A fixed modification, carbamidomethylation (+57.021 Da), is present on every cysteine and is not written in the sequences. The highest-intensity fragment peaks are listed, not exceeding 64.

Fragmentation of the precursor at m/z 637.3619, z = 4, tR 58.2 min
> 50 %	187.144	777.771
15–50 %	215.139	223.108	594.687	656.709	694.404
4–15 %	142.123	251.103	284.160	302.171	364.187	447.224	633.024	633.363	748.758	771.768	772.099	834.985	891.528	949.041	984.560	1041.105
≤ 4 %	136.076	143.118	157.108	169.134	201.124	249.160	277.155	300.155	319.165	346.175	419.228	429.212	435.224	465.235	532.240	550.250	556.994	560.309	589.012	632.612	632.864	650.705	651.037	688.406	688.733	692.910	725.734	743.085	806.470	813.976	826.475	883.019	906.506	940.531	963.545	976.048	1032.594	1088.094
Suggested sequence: TISYIADIGNIVVLMARRRMPR with an M+1 precursor [0.90]
PTMs: none | Calculated monoisotopic mass: 2544.4145 Da | Matched intensity: 90% | Cleavages seen: 9 of 21 | Observed mass: 2545.418 Da (M+1 peak) | Order not shown by the fragments: T1-I2, N10-I11, V12-R22
Identified fragments: 692.910 = y(11)++, 806.470 = y(13)++, 834.985 = y(14)++, 556.994 = y(14)+++, 891.528 = y(15)++, 594.687 = y(15)+++, 949.041 = y(16)++, 633.024 = y(16)+++, 984.560 = y(17)++, 656.709 = y(17)+++, 1041.105 = y(18)++, 694.404 = y(18)+++, 748.758 = y(19)+++, 777.771 = y(20)+++, 215.139 = b(2), 302.171 = b(3), 465.235 = b(4), 157.108 = y(1)-H2O, 826.475 = y(14)-NH3++, 883.019 = y(15)-NH3++, 940.531 = y(16)-NH3++, 976.048 = y(17)-NH3++, 1032.594 = y(18)-NH3++, 284.160 = b(3)-H2O, 447.224 = b(4)-H2O, 560.309 = b(5)-H2O, 187.144 = a(2), 632.612 = prec-H2O++++, 201.124 = IS internal, 223.108 = SY-CO internal, 249.160 = YI-CO internal, 251.103 = SY internal, 277.155 = YI internal, 300.155 = IAD internal, 346.175 = ISY-H2O internal, 364.187 = ISY internal, 435.224 = SYIA internal, 136.076 = imm. Y, 632.864 = prec-H2O++++ M+1, 633.363 = y(16)+++ M+1

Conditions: The sample was obtained from Homo sapiens. Proteolytic enzyme: trypsin. Fragmentation | HCD.